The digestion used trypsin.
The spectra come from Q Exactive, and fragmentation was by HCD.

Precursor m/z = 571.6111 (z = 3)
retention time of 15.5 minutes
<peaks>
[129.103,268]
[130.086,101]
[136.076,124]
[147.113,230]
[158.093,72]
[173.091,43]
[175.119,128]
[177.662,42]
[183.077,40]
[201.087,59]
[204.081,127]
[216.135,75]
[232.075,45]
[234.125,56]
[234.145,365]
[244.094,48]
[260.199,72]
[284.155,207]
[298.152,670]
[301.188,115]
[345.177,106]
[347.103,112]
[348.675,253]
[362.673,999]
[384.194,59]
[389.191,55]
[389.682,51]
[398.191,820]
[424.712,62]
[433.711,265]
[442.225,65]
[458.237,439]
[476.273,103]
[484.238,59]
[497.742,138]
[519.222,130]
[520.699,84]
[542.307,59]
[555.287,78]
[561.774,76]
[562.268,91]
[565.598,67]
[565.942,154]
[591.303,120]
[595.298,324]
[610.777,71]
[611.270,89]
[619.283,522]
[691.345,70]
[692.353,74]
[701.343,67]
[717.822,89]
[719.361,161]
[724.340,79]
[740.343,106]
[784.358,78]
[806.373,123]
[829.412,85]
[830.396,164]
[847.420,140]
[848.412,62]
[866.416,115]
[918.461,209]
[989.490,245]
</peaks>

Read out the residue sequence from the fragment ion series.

The precursor is at m/z 571.6111, its charge is 3+, and its neutral mass is 1711.811 Da.

y-ion series, C-terminus onward, starting at 19.018 (water plus a proton):
y1 147.113: +128.095 = K
y2 234.145: +87.032 = S
y4 476.273: +242.128 = possibly E + L/I, or K + N
y5 591.303: +115.030 = D
y6 719.361: +128.058 = Q
y7 847.420: +128.059 = Q
y8 918.461: +71.041 = A
y9 989.490: +71.029 = A
Whole peptide (MH+) minus the last y ion: 723.33 = an unassigned stretch

b ladder, starting at 1.007 for a proton, read from the N-terminus:
b(n) 458.237: +457.230 = an unassigned stretch
b(n) 595.298: +137.061 = H
b(n) 724.340: +129.042 = E
b(n) 866.416: +142.076 = possibly A + A

Together the steps give [gap 457.230]HEAAQQD[gap 242.128]SK, with each open stretch written as its mass.

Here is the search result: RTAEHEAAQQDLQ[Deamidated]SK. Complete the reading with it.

457.230 = RTAE (calculated 457.228)
242.128 = LQ[Deamidated] (calculated 242.127)
Calculated mass 1711.813 Da; observed 1711.811 Da.

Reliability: 0.98
Identified fragments:
ion	m/z
y1	147.113
y2	234.145
y4	476.273
y5	591.303
y6	719.361
y7	847.420
y8	918.461
y9	989.490
b4	458.237
b5	595.298
b5++	298.152
b6	724.340
b6++	362.673
b7++	398.191
b8	866.416
b8++	433.711
b9++	497.742
b10++	561.774
b11++	619.283
b13++	740.343
y1-H2O	129.103
y1-NH3	130.086
y2-H2O	216.135
y3-H2O	345.177
y3-H2O++	173.091
y6-H2O	701.343
y7-H2O	829.412
y7-NH3	830.396
b7-H2O++	389.191
b7-NH3++	389.682
b8-H2O	848.412
b11-NH3++	610.777
precursor-NH3+++	565.942
internal AE-H2O	183.077
internal AE	201.087
internal QD	244.094